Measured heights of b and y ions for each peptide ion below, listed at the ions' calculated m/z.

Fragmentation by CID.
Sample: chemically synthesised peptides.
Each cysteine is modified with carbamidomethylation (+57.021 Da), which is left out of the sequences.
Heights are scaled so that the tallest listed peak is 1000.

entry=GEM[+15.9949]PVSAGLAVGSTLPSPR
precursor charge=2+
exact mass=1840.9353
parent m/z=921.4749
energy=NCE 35
               m/z Relative intensity                ion
           272.172                 32                 y2
           334.107                 89                 b3
           359.204                 26                 y3
           431.159                 12                 b4
           456.257                843                 y4
           457.259                232              y9^2+
           530.228                123                 b5
           549.319                  5             y11^2+
           569.341                292                 y5
           577.830                 14             y12^2+
           613.349                  6             y13^2+
           617.260                 68                 b6
           670.388                218                 y6
           688.297                223                 b7
           706.399                 22             y15^2+
           745.319                 79                 b8
           754.925                323             y16^2+
           757.420                254                 y7
           814.442               1000                 y8
           828.443                251             y17^2+
           858.403                262                 b9
           892.964                 47             y18^2+
           913.510                361                 y9
           929.440                 36                b10
           984.547                485                y10
          1028.508                540                b11
          1085.530                170                b12
          1097.631                107                y11
          1154.653                692                y12
          1172.562                 70                b13
          1225.690                268                y13
          1273.609                 92                b14
          1312.722                528                y14
          1386.693                443                b15
          1411.790                 15                y15
          1483.746                 27                b16
          1508.843                381                y16
          1570.778                 64                b17
          1655.879                  3                y17
          1667.831                  3                b18

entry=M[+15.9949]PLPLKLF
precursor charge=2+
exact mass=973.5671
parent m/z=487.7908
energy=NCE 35
               m/z Relative intensity                ion
           166.086                 74                 y1
           245.095                323                 b2
           279.170                128                 y2
           309.205                 30              y5^2+
           348.709                 14              b6^2+
           358.180                603                 b3
           365.747                 89              y6^2+
           405.251                149              b7^2+
           407.265                 48                 y3
           414.273                 53              y7^2+
           455.232                 13                 b4
           520.349                 22                 y4
           568.316                 63                 b5
           617.402               1000                 y5
           696.411                153                 b6
           730.486                203                 y6
           809.495                109                 b7
           827.539                 50                 y7

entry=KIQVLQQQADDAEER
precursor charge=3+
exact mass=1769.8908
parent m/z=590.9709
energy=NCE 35
               m/z Relative intensity                ion
           175.119                 14                 y1
           185.626                  4              b3^2+
           217.106                  2              y3^2+
           235.160                  1              b4^2+
           242.186                 54                 b2
           252.624                  2              y4^2+
           291.702                 16              b5^2+
           304.162                108                 y2
           310.138                  9              y5^2+
           355.732                106              b6^2+
           367.651                 22              y6^2+
           370.245                206                 b3
           403.170                 60              y7^2+
           419.761                215              b7^2+
           433.204                159                 y3
           467.199                121              y8^2+
           469.313                422                 b4
           504.241                175                 y4
           576.822                177             b10^2+
           582.397                569                 b5
           595.258                  6             y10^2+
           619.268                283                 y5
           634.336                 78             b11^2+
           651.800                267             y11^2+
           669.854                 77             b12^2+
           701.334                306             y12^2+
           710.456                380                 b6
           734.295               1000                 y6
           734.376               1000             b13^2+
           765.363                 90             y13^2+
           798.897                 40             b14^2+
           805.332                868                 y7
           821.905                 23             y14^2+
           838.515                149                 b7
           933.391                216                 y8
           966.573                 44                 b8
          1037.610                  9                 b9
          1061.449                 40                 y9
          1152.637                  1                b10
          1189.508                  2                y10
          1267.664                  1                b11
          1302.592                  1                y11
          1338.701                  1                b12
          1401.661                  1                y12

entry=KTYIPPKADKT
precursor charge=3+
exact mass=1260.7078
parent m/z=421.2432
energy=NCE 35
               m/z Relative intensity                ion
           120.066                 14                 y1
           197.110                  5              b3^2+
           230.150                 34                 b2
           248.160                 45                 y2
           253.652                  2              b4^2+
           281.663                  3              y5^2+
           302.179                 22              b5^2+
           330.190                 21              y6^2+
           350.705                  1              b6^2+
           363.187                  8                 y3
           378.716                431              y7^2+
           393.213                 27                 b3
           434.225                101                 y4
           435.258                 63              y8^2+
           450.271                  3              b8^2+
           506.297                420                 b4
           507.785                122              b9^2+
           516.790                190              y9^2+
           562.320                 98                 y5
           567.314               1000             y10^2+
           571.832                577             b10^2+
           603.350                 43                 b5
           659.372                105                 y6
           700.403                  8                 b6
           756.425                354                 y7
           828.498                  3                 b7
           869.509                 38                 y8
           899.535                  2                 b8
          1014.562                 35                 b9
          1032.572                  7                 y9

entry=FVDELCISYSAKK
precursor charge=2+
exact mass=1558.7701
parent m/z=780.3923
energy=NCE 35
               m/z Relative intensity                ion
           247.144                 89                 b2
           275.208                 40                 y2
           342.190                 21              y6^2+
           346.245                 88                 y3
           362.171                114                 b3
           433.277                114                 y4
           478.747                 43              y8^2+
           491.214                135                 b4
           535.289                100              y9^2+
           596.340                303                 y5
           599.810                149             y10^2+
           604.298                139                 b5
           657.324                750             y11^2+
           683.372                713                 y6
           706.858                154             y12^2+
           707.340                 65             b12^2+
           764.328                130                 b6
           796.456                307                 y7
           877.412                 69                 b7
           956.487               1000                 y8
           964.444                 28                 b8
          1069.571                408                 y9
          1127.508                 36                 b9
          1198.614                182                y10
          1214.540                 60                b10
          1285.577                 12                b11
          1313.641                434                y11
          1412.709                 29                y12
          1413.672                 25                b12

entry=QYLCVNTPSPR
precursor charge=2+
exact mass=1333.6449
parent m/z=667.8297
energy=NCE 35
               m/z Relative intensity                ion
           272.172                150                 y2
           279.156                  7              y5^2+
           292.129                163                 b2
           359.204                 52                 y3
           385.711                 13              y7^2+
           405.213                173                 b3
           456.257               1000                 y4
           465.727                191              y8^2+
           522.269                198              y9^2+
           557.304                551                 y5
           565.244                 43                 b4
           603.800                131             y10^2+
           671.347                  8                 y6
           770.416                439                 y7
           778.355                120                 b6
           879.403                131                 b7
           930.446                546                 y8
           976.456                 10                 b8
          1043.530                465                 y9
          1063.488                 66                 b9
          1160.541                 14                b10
          1206.594                 52                y10

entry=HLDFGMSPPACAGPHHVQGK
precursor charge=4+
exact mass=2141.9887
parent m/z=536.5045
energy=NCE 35
               m/z Relative intensity                ion
           204.134                  1                 y2
           216.134                  1              y4^2+
           251.150                 16                 b2
           257.126                  1              b4^2+
           268.149                  3              y7^3+
           284.664                  4              y5^2+
           285.637                  8              b5^2+
           287.156                  1              y8^3+
           310.835                  4              y9^3+
           351.157                 52              b6^2+
           364.179                  5             y10^3+
           366.177                  9                 b3
           387.858                  7             y11^3+
           394.673                256              b7^2+
           401.720                  9              y7^2+
           420.208                145             y12^3+
           430.230                  6              y8^2+
           431.261                 21                 y4
           443.200                 15              b8^2+
           452.559               1000             y13^3+
           465.749                 19              y9^2+
           481.570                347             y14^3+
           513.246                 31                 b4
           525.250                107             y15^3+
           525.899                 52             b15^3+
           568.320                  7                 y5
           570.267                102                 b5
           571.586                  3             b16^3+
           581.283                 50             y11^2+
           607.260                  7             b11^2+
           629.809                661             y12^2+
           642.779                 13             b12^2+
           647.295                  7             b18^3+
           666.302                 11             b19^3+
           669.317                  9             y19^3+
           678.336                739             y13^2+
           701.308                226                 b6
           705.379                 13                 y6
           719.816                 19             b14^2+
           721.852                188             y14^2+
           787.372                  9             y15^2+
           788.340                218                 b7
           788.345                218             b15^2+
           802.432                  1                 y7
           815.883                  4             y16^2+
           859.453                  3                 y8
           885.392                  4                 b8
           889.417                  1             y17^2+
           906.409                  1             b17^2+
           930.490                  2                 y9
           970.438                  1             b18^2+
          1053.482                  1                b10
          1090.521                  1                y10